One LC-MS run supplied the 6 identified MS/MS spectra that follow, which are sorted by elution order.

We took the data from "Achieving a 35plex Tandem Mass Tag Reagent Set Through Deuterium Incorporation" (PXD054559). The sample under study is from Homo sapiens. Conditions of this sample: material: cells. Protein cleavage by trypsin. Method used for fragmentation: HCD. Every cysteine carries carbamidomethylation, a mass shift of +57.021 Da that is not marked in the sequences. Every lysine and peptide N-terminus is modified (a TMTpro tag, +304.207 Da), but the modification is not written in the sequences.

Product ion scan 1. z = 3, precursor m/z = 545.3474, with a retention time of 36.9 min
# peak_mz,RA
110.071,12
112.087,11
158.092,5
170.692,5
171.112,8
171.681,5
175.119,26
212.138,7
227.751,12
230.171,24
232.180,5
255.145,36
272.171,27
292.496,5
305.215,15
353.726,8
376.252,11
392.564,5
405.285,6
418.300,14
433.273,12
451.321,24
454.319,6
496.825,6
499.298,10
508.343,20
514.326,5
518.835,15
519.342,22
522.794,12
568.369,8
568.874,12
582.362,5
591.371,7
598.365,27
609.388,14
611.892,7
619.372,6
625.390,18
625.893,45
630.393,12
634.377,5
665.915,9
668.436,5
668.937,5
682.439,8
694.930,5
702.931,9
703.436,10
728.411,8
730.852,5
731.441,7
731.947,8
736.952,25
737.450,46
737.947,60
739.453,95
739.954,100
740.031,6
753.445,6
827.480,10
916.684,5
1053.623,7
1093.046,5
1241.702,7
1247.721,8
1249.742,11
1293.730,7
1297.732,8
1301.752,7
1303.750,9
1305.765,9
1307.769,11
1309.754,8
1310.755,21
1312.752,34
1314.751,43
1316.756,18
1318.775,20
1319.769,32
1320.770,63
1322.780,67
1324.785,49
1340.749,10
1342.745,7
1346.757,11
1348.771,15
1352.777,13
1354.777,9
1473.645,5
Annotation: 175.119 (y1), 272.171 (y2), 499.298 (y4), 598.365 (y5), 376.252 (b1), 518.835 (b4++), 568.369 (b5++), 625.390 (b6++), 158.092 (y1-NH3), 255.145 (y2-NH3), 112.087 (imm R-NH3), 305.215 (intact tag)
Top candidate: AKVEVNIPR (probable)
Intensity explained: 14%
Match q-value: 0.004
Order taken from the database: K2-E4

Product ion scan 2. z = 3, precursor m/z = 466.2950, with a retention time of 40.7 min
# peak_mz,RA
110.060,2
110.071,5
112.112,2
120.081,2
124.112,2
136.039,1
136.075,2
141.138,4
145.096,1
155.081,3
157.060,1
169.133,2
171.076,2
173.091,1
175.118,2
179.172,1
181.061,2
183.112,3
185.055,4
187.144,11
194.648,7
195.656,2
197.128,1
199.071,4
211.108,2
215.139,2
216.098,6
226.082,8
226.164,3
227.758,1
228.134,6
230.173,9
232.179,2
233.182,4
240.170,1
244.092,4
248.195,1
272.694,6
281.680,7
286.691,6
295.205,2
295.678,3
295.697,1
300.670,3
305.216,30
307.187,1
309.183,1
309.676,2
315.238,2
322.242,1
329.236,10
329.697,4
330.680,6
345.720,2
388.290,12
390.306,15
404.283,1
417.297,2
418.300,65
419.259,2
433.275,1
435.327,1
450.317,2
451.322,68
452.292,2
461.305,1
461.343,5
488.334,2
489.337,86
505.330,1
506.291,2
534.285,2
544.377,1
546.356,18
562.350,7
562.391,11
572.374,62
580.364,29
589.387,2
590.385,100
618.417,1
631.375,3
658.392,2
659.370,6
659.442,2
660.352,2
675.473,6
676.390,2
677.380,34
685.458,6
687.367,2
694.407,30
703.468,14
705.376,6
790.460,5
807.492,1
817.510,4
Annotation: 451.322 (y1), 226.164 (y1++), 580.364 (y2), 694.407 (y3), 807.492 (y4), 418.300 (b1), 489.337 (b2), 590.385 (b3), 703.468 (b4), 817.510 (b5), 562.350 (y2-H2O), 281.680 (y2-H2O++), 677.380 (y3-NH3), 790.460 (y4-NH3), 572.374 (b3-H2O), 685.458 (b4-H2O), 390.306 (a1), 461.343 (a2), 562.391 (a3), 675.473 (a4), 145.096 (int AT-CO), 155.081 (int AT-H2O), 173.091 (int AT), 187.144 (int TL-CO), 197.128 (int TL-H2O), 215.139 (int TL), 216.098 (int NE-CO), 226.082 (int NE-H2O), 228.134 (int LN), 244.092 (int NE), 305.216 (intact tag)
Top candidate: LATLNEK (secure)
Intensity explained: 76%
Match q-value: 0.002
Order taken from the database: none

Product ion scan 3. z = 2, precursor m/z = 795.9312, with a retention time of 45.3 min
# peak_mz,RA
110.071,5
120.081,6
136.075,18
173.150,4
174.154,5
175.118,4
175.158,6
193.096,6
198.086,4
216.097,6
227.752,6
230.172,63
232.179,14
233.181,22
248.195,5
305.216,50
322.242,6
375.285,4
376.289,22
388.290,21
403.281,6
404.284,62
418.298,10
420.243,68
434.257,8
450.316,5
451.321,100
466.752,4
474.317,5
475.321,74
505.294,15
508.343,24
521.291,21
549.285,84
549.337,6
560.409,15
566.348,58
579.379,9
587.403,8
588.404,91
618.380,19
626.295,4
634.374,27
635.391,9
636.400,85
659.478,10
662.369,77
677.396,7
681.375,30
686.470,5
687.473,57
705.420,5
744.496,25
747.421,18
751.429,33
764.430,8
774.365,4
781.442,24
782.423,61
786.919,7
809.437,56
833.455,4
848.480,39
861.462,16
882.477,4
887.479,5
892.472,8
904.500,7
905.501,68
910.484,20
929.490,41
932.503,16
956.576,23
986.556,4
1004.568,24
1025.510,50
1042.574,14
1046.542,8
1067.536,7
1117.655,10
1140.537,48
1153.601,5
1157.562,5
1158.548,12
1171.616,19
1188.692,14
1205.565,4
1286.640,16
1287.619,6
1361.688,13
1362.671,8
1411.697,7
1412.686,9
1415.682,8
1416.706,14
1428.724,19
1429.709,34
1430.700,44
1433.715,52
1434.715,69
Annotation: 451.321 (y1), 566.348 (y2), 681.375 (y3), 782.423 (y4), 929.490 (y5), 1042.574 (y6), 1171.616 (y7), 420.243 (b1), 549.285 (b2), 662.369 (b3), 809.437 (b4), 910.484 (b5), 1025.510 (b6), 1140.537 (b7), 1153.601 (y7-H2O), 892.472 (b5-H2O), 521.291 (a2), 634.374 (a3), 781.442 (a4), 786.919 (parent-H2O++), 120.081 (imm F), 305.216 (intact tag)
Top candidate: DELFTDDK (secure)
Intensity explained: 38%
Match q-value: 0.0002
Order taken from the database: none

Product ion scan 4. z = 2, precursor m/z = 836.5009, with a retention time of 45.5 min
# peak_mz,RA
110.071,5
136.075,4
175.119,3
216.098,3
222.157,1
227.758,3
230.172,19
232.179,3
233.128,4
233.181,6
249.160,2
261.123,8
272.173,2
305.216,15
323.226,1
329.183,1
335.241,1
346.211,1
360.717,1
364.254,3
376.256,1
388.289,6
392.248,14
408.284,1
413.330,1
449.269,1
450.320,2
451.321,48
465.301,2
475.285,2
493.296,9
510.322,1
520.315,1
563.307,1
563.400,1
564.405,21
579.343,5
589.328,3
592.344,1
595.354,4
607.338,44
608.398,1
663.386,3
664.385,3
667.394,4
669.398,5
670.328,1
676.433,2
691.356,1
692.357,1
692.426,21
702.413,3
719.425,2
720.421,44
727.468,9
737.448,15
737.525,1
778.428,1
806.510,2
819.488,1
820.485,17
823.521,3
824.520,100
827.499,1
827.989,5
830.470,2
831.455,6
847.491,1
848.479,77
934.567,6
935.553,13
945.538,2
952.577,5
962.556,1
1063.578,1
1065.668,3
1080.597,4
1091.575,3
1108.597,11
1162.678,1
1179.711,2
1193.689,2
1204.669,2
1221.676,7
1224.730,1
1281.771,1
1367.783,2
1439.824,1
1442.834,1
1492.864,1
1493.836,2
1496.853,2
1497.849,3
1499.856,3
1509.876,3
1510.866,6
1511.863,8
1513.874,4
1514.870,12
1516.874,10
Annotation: 451.321 (y1), 564.405 (y2), 727.468 (y3), 824.520 (y4), 952.577 (y5), 1065.668 (y6), 1179.711 (y7), 392.248 (b1), 493.296 (b2), 607.338 (b3), 720.421 (b4), 848.479 (b5), 945.538 (b6), 1108.597 (b7), 1221.676 (b8), 806.510 (y4-H2O), 935.553 (y5-NH3), 1162.678 (y7-NH3), 475.285 (b2-H2O), 589.328 (b3-H2O), 702.413 (b4-H2O), 830.470 (b5-H2O), 831.455 (b5-NH3), 1091.575 (b7-NH3), 364.254 (a1), 465.301 (a2), 579.343 (a3), 692.426 (a4), 820.485 (a5), 1080.597 (a7), 1193.689 (a8), 827.499 (parent-H2O++), 827.989 (parent-NH3++), 216.098 (int TN), 233.128 (int PY-CO), 261.123 (int PY), 329.183 (int TNL), 136.075 (imm Y), 305.216 (intact tag)
Top candidate: STNLQPYIK (secure)
Intensity explained: 73%
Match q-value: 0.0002
Order taken from the database: none

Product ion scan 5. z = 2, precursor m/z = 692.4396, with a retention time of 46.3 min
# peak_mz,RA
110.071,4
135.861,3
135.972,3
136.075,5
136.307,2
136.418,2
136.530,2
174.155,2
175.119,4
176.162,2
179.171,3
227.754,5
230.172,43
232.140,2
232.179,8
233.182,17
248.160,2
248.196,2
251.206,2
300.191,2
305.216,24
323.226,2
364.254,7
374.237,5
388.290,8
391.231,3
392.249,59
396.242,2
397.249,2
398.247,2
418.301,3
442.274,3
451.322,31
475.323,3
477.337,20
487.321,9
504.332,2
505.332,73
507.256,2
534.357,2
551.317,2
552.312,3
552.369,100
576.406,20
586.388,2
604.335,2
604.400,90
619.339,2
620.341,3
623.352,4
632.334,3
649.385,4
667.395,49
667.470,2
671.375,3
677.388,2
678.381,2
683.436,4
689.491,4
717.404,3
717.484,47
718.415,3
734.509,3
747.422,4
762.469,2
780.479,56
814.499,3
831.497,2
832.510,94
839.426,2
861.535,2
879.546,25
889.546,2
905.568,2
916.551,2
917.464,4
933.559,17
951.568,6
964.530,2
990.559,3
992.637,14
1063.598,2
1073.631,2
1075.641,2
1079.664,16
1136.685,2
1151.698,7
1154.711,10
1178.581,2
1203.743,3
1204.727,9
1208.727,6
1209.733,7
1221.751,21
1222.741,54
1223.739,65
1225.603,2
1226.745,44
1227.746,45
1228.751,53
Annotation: 451.322 (y1), 552.369 (y2), 667.395 (y3), 780.479 (y4), 879.546 (y5), 992.637 (y6), 392.249 (b1), 505.332 (b2), 604.400 (b3), 717.484 (b4), 832.510 (b5), 933.559 (b6), 534.357 (y2-H2O), 649.385 (y3-H2O), 762.469 (y4-H2O), 861.535 (y5-H2O), 487.321 (b2-H2O), 586.388 (b3-H2O), 814.499 (b5-H2O), 364.254 (a1), 477.337 (a2), 576.406 (a3), 689.491 (a4), 905.568 (a6), 683.436 (parent-H2O++), 305.216 (intact tag)
Top candidate: SLVLDTK (secure)
Intensity explained: 57%
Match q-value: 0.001
Order taken from the database: none

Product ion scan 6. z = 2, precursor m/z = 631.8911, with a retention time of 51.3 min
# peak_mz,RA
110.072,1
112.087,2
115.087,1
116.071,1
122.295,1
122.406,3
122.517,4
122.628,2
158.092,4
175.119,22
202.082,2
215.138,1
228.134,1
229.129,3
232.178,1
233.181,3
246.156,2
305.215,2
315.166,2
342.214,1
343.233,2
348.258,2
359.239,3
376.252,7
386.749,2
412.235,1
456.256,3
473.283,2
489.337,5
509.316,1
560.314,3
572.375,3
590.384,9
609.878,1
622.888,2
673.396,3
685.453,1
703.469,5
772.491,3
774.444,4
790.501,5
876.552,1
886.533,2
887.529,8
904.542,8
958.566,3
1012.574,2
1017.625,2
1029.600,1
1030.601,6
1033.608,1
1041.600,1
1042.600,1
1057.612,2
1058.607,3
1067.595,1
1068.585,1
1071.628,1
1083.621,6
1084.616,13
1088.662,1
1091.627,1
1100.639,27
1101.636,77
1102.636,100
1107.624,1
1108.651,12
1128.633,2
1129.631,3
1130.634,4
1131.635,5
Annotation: 175.119 (y1), 246.156 (y2), 359.239 (y3), 473.283 (y4), 560.314 (y5), 673.396 (y6), 774.444 (y7), 887.529 (y8), 376.252 (b1), 489.337 (b2), 590.384 (b3), 703.469 (b4), 790.501 (b5), 904.542 (b6), 1017.625 (b7), 1088.662 (b8), 158.092 (y1-NH3), 229.129 (y2-NH3), 342.214 (y3-NH3), 456.256 (y4-NH3), 572.375 (b3-H2O), 685.453 (b4-H2O), 772.491 (b5-H2O), 886.533 (b6-H2O), 1071.628 (b8-NH3), 348.258 (a1), 876.552 (a6), 622.888 (parent-H2O++), 315.166 (int LSN), 112.087 (imm R-NH3), 305.215 (intact tag)
Top candidate: ALTLSNLAR (secure)
Intensity explained: 28%
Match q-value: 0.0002
Order taken from the database: none